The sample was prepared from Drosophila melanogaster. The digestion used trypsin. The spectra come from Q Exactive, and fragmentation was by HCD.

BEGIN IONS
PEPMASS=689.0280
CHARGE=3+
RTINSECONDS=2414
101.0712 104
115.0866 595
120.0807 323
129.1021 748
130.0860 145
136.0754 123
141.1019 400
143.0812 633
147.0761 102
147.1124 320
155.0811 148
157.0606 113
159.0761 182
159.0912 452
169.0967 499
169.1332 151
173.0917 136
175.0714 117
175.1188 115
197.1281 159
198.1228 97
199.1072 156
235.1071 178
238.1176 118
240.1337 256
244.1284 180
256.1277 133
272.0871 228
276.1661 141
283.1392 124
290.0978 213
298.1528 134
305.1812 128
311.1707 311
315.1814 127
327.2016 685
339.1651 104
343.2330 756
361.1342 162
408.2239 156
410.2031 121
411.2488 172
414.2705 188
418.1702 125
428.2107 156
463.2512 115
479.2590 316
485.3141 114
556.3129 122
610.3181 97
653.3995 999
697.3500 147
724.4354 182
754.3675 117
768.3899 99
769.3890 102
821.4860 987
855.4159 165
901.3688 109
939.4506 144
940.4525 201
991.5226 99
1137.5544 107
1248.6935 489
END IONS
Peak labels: y1 147.1124 | y3 343.2330 | y4 414.2705 | y7 653.3995 | y7(2+) 327.2016 | y8 724.4354 | y9 821.4860 | y9(2+) 411.2488 | y14 1248.6935 | b2 143.0812 | b3 244.1284 | y1-H2O 129.1021 | y1-NH3 130.0860 | b4-H2O 283.1392 | a2 115.0866 | internal AP-CO 141.1019 | internal PG 155.0811 | internal TG 159.0761 | internal AP 169.0967 | internal PV-CO 169.1332 | internal AT 173.0917 | internal PV 197.1281 | internal PGT-H2O 238.1176 | internal APA 240.1337 | internal PGT 256.1277 | internal APAA 311.1707 | internal WK 315.1814 | internal TGSD 361.1342 | internal PAPAA 408.2239 | internal PGTTA 428.2107 | internal PAPAAA 479.2590 | imm W 159.0912
First choice: AATGSDWKPGTTAPAPAAAPVK
Confidence in the match: highly likely, 90%
PTMs: none; Elemental formula: C92H145N25O29; Theoretical neutral mass: 2064.0640 Da; Intensity explained: 72%; Bond coverage: 9 of 21; Residues the ladder does not order: G4-K8, P9-A13, P16-A18, P20-V21